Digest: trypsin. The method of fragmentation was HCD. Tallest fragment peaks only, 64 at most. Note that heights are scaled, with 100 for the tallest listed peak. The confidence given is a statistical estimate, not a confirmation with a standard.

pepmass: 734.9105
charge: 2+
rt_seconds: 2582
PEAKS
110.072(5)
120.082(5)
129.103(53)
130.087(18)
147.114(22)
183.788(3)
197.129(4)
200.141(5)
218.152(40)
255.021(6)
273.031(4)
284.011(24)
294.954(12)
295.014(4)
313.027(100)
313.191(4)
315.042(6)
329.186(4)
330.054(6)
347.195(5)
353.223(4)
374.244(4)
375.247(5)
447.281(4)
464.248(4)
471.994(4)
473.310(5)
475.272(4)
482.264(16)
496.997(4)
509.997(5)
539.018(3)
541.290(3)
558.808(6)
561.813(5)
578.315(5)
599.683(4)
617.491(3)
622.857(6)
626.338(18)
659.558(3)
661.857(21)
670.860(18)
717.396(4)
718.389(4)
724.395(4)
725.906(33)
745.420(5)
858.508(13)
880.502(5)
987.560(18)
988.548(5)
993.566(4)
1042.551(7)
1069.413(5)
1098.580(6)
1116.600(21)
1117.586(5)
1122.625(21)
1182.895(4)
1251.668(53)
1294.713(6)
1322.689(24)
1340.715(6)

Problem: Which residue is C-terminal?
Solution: Lysine, K.

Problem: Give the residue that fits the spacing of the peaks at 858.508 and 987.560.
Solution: They sit 129.052 apart, and that matches glutamate (E) (residue mass 129.043).

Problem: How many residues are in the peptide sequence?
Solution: Residue count: 12.

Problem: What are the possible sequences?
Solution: (pyro)-QLKEELRLEEAK
Probability: 99%
Competing matches: none in contention

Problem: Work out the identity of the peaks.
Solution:
- b10, 1251.668
- y1-18, 129.103
- y2, 218.152
- parent-18^2, 725.906
- b11, 1322.689
- y1, 147.114
- b9, 1122.625
- b11^2, 661.857
- y9, 1116.600
- y8, 987.560
- y1-17, 130.087
- b10^2, 626.338
- b4, 482.264
- y7, 858.508
- a11, 1294.713
- y9-18, 1098.580
- y10^2, 622.857
- y9^2, 558.808
- b7, 880.502
- b9^2, 561.813
- y6, 745.420
- y3, 347.195
- y2-18, 200.141
- b4-18, 464.248
- b8, 993.566
- b6, 724.395
- y3-18, 329.186
- b3, 353.223
- a2, 197.129

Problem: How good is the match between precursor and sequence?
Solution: Expected m/z 734.9039; deviation +8.9 ppm.

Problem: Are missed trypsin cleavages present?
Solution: 2 skipped, after K3 and R7.

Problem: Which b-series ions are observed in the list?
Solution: b3, b4, b6, b7, b8, b9, b10 and b11.

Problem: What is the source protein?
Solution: Transcriptional repressor p66-alpha (GATAD2A, Q86YP4), residues 147 to 158.